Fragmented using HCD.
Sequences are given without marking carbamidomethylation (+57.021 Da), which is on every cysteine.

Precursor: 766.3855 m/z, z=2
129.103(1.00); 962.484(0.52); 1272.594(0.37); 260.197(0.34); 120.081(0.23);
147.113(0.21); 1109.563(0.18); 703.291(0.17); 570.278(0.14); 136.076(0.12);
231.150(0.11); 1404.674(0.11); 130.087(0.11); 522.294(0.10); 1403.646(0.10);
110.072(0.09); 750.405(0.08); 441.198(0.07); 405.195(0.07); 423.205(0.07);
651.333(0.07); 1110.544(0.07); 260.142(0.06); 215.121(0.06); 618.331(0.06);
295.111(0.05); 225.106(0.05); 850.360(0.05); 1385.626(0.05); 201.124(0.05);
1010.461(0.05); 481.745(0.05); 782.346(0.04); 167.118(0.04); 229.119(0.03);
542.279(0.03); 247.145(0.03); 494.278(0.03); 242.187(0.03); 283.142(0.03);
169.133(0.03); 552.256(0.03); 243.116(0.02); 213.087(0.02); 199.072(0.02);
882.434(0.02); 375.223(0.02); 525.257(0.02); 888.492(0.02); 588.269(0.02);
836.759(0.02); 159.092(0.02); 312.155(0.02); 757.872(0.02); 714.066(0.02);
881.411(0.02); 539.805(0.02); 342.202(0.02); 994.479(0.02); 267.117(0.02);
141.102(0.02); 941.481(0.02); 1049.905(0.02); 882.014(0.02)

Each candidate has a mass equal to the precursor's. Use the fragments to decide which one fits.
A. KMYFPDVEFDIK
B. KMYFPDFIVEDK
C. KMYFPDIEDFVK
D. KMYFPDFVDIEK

Answer: A (KMYFPDVEFDIK). Matched b and y ions per candidate: 18 for A, 12 for B, 12 for C and 12 for D.

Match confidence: probable, 90%
Fragment assignments: 120.081 is imm(F); 129.103 is y1-H2O; 130.087 is y1-NH3; 136.076 is imm(Y); 147.113 is y1; 201.124 is internal VE-CO; 213.087 is internal PD; 229.119 is internal VE; 242.187 is y2-H2O; 243.116 is b2-NH3; 260.142 is b2; 260.197 is y2; 267.117 is internal MY-CO; 295.111 is internal MY; 312.155 is internal PDV; 375.223 is y3; 405.195 is b3-H2O; 423.205 is b3; 441.198 is internal PDVE; 481.745 is y8^2; 522.294 is y4; 542.279 is a4; 552.256 is b4-H2O; 570.278 is b4; 588.269 is internal PDVEF; 651.333 is y5; 703.291 is internal PDVEFD; 750.405 is y6; 757.872 is p-NH3^2; 782.346 is b6; 881.411 is b7; 962.484 is y8; 1010.461 is b8; 1109.563 is y9; 1272.594 is y10; 1385.626 is b11; 1403.646 is y11